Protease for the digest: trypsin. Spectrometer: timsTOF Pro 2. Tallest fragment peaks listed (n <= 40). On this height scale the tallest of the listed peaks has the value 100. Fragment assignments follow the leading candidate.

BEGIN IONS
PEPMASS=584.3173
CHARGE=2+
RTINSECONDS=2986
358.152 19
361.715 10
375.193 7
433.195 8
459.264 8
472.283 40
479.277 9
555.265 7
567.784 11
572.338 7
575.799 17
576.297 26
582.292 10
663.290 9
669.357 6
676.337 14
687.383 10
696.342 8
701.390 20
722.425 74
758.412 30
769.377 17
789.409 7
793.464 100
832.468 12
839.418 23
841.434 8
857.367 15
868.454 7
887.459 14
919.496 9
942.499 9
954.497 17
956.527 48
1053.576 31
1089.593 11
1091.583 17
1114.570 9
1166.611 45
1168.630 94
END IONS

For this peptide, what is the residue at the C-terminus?
R (arginine).

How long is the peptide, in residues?
The peptide is 10 residues long.

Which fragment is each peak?
* 472.283 = y4
* 722.425 = y6
* 361.715 = y6++
* 793.464 = y7
* 956.527 = y8
* 1053.576 = y9
* 696.342 = b6
* 575.799 = precursor-NH3++

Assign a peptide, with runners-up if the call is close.
NPYAHISIPR - 99%

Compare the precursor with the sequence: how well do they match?
The calculated m/z equals 584.3171; accordingly, the error equals +0.3 ppm.

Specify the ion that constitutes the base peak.
Peak m/z 793.464 -> y7: the last 7 residues (AHISIPR), charge 1+.